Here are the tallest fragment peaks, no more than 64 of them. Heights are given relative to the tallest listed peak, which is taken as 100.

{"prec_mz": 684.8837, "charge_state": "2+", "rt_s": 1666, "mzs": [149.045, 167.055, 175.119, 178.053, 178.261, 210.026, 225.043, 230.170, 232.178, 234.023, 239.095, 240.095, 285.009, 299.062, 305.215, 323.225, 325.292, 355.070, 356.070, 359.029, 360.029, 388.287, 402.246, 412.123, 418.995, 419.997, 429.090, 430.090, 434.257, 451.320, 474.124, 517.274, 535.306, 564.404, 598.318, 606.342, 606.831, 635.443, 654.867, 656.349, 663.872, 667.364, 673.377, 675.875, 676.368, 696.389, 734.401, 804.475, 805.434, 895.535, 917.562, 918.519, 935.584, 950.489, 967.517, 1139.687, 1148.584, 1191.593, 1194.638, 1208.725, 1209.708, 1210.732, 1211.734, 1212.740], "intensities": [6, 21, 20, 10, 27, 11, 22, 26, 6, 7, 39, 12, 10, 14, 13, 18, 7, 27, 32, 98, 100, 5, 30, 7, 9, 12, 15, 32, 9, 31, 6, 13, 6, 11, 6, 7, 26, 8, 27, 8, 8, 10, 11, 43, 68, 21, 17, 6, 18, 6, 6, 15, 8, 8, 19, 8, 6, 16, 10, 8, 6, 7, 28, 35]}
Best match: [TMTpro]-YLDRDLNR
Certainty: good, 95%
Molecular formula: C53[13C]7H98N16[15N]2O18
Calculated mass: 1367.7482 Da
Share of listed intensity explained: 22%
Backbone bonds with an ion: 4 of 7
Protein: N-acyl-aromatic-L-amino acid amidohydrolase (carboxylate-forming) (Acy3, Q91XE4)
Observed mass: 1367.753 Da
Order taken from the database: Y1-D3, L6-N7
Annotated peaks:
676.368: precursor-NH3(2+)
675.875: precursor-H2O(2+)
402.246: y3
696.389: b3
175.119: y1
967.517: b5
517.274: y4
305.215: tag ion
673.377: y5
1194.638: b7
656.349: y5-NH3
950.489: b5-NH3
Another precursor seems to contribute: [TMTpro]-ETAQALK[TMTpro], charge 2, m/z 684.92; its peaks: y1 451.320, b2 535.306, y2 564.404, b3 606.342, y3 635.443, b4 734.401, b5 805.434, b6 918.519, y6 935.584

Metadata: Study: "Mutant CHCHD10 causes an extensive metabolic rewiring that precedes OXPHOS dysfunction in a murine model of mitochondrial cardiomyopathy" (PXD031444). Sample origin: Mus musculus. Recorded for this sample: material: heart. The enzyme used for digestion was trypsin. The instrument was Orbitrap Fusion Lumos, and the fragmentation method was HCD.